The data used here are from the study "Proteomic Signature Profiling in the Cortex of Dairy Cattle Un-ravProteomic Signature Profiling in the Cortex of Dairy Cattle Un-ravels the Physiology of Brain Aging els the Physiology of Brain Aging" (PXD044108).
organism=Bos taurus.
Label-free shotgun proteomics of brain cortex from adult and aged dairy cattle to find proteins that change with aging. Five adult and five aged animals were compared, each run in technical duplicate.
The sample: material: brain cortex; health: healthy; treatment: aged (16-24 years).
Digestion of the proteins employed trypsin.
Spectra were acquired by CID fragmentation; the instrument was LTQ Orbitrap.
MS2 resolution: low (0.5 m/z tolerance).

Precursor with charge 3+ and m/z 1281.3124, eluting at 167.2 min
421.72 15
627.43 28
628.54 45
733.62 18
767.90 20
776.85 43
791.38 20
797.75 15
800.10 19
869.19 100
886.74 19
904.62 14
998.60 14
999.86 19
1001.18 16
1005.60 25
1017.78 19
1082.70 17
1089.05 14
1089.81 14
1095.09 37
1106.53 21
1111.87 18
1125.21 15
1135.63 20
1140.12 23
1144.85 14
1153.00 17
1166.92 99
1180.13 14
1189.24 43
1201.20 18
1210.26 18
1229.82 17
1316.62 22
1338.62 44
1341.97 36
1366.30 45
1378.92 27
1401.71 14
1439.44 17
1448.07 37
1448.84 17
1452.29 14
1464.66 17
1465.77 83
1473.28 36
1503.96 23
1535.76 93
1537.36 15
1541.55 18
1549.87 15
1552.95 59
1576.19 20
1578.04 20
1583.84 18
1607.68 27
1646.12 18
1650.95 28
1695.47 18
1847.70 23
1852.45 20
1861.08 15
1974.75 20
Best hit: TLYEEAEEANDLSQQVATLAISPTTPGPTWPGDALR (highly likely, 90%)
Modifications: none; Calculated monoisotopic mass: 3840.8694 Da; Error: +12.0 ppm; Matched intensity: 34%; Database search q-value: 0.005; Measured neutral mass: 3840.915 Da
Explained peaks: 628.54 (y_6), 733.62 (y_14++ or b_13++), 797.75 (b_14++ or y_7-NH3), 869.19 (y_17++), 1089.05 (b_20++), 1125.21 (y_22++), 1166.92 (y_11), 1189.24 (y_23++ or b_22++), 1338.62 (b_25++), 1439.44 (y_28++), 1464.66 (b_28++), 1465.77 (y_14 or b_13), 1503.96 (y_29++), 1552.95 (y_15)